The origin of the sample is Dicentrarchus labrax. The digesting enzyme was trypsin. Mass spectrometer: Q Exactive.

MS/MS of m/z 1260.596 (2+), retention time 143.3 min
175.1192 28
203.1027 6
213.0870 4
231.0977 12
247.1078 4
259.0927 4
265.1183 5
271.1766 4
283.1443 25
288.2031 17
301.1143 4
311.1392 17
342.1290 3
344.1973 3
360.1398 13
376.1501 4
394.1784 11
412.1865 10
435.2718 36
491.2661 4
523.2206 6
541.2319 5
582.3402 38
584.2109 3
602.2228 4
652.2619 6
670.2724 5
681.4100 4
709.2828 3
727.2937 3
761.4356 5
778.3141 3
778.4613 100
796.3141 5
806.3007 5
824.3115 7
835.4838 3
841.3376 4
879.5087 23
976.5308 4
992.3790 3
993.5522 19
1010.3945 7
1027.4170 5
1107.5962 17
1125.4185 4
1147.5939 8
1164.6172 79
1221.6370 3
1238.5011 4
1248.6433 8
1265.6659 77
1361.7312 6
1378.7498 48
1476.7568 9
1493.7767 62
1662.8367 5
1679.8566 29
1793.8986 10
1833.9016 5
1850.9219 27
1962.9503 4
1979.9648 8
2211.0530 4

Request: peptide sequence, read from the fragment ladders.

The precursor ion (m/z 1260.596, charge 2+) has a neutral mass of 2519.177 Da.

y ladder, starting at 19.018 for water plus a proton, read from the C-terminus:
y1 175.1192: +156.1014 = R
y2 288.2031: +113.0839 = L/I
y3 435.2718: +147.0687 = F
y4 582.3402: +147.0684 = F
y5 681.4100: +99.0698 = V
y6 778.4613: +97.0513 = P
y7 879.5087: +101.0474 = T
y8 993.5522: +114.0435 = N
y9 1107.5962: +114.0440 = N
y10 1164.6172: +57.0210 = G
y11 1265.6659: +101.0487 = T
y12 1378.7498: +113.0839 = L/I
y13 1493.7767: +115.0269 = D
y14 1679.8566: +186.0799 = W
y15 1793.8986: +114.0420 = N
y16 1850.9219: +57.0233 = G
y17 1979.9648: +129.0429 = E
What is left from the last y ion to MH+: 540.22 = an unread stretch

From a start of one proton (1.007), the b ions read from the N-terminal end:
b2 311.1392: +310.1319 = a gap that fits F + Y (order open)
b3 412.1865: +101.0473 = T
b4 541.2319: +129.0454 = E
b5 670.2724: +129.0405 = E
b6 727.2937: +57.0213 = G
b7 841.3376: +114.0439 = N
b8 1027.4170: +186.0794 = W

Partial sequence: [gap 310.1319]TEEGNWDLTGNNTPVFFLR. I and L are not distinguished.

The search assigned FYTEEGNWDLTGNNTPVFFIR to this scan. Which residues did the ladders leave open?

The gap of 310.1319 is FY, calculated 310.132.
Whole peptide: calculated 2519.176 Da, measured 2519.177.

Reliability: 0.99
Peaks accounted for: 175.1192 = y1, 203.1027 = internal TE-28, 213.0870 = internal TE-18, 231.0977 = internal TE, 247.1078 = internal YT-18, 259.0927 = internal EE, 265.1183 = internal YT, 271.1766 = y2-17, 283.1443 = a2, 288.2031 = y2, 301.1143 = internal EGN, 311.1392 = b2, 342.1290 = internal TEE-18, 344.1973 = internal PVF, 360.1398 = internal TEE, 394.1784 = b3-18, 412.1865 = b3, 435.2718 = y3, 491.2661 = internal PVFF, 523.2206 = b4-18, 541.2319 = b4, 582.3402 = y4, 652.2619 = b5-18, 670.2724 = b5, 681.4100 = y5, 709.2828 = b6-18, 727.2937 = b6, 761.4356 = y6-17, 778.4613 = y6, 824.3115 = b7-17, 841.3376 = b7, 879.5087 = y7, 976.5308 = y8-17, 993.5522 = y8, 1010.3945 = b8-17, 1027.4170 = b8, 1107.5962 = y9, 1125.4185 = b9-17, 1147.5939 = y10-17, 1164.6172 = y10, 1238.5011 = b10-17, 1248.6433 = y11-17, 1265.6659 = y11, 1361.7312 = y12-17, 1378.7498 = y12, 1476.7568 = y13-17, 1493.7767 = y13, 1662.8367 = y14-17, 1679.8566 = y14, 1793.8986 = y15, 1833.9016 = y16-17, 1850.9219 = y16, 1962.9503 = y17-17, 1979.9648 = y17